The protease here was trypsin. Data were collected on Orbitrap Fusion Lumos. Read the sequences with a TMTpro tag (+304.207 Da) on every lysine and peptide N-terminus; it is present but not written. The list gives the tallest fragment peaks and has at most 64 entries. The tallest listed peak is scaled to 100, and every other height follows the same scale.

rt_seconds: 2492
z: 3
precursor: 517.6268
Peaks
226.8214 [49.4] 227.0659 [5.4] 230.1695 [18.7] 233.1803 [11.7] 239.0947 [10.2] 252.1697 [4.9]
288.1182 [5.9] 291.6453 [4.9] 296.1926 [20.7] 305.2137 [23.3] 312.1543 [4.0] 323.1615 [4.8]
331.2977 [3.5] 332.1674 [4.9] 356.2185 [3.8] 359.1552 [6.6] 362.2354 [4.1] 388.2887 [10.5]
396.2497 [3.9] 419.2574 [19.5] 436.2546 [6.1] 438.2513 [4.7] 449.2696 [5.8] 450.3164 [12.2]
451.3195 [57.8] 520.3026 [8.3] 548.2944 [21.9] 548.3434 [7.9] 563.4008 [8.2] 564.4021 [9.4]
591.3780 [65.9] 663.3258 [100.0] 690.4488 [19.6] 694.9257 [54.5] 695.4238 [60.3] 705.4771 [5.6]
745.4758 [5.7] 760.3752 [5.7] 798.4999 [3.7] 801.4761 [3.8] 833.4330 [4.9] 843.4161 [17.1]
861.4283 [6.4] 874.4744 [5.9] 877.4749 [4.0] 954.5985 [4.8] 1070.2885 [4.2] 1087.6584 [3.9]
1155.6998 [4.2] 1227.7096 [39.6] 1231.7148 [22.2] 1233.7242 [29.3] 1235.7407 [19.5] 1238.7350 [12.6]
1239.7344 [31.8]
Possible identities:
1. NEDPTVGT[-18.0106]K: fairly confident, 90%
Calculated monoisotopic mass: 1549.8597 Da
Precursor mass error: -0.7 ppm
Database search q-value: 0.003
Protein match: Major outer membrane protein (Bd0427, Q6MQN4)
Protein positions: 141-149
Taxon: Bdellovibrio bacteriovorus
Order not fixed by the main ion series: G7-T8
Peak labels: 296.1926: y3^2; 305.2137: tag ion; 396.2497: y5^2; 419.2574: b1; 451.3195: y1; 520.3026: a2; 548.2944: b2; 591.3780: y3; 663.3258: b3; 690.4488: y4; 760.3752: b4; 833.4330: a5; 843.4161: b5-H2O; 861.4283: b5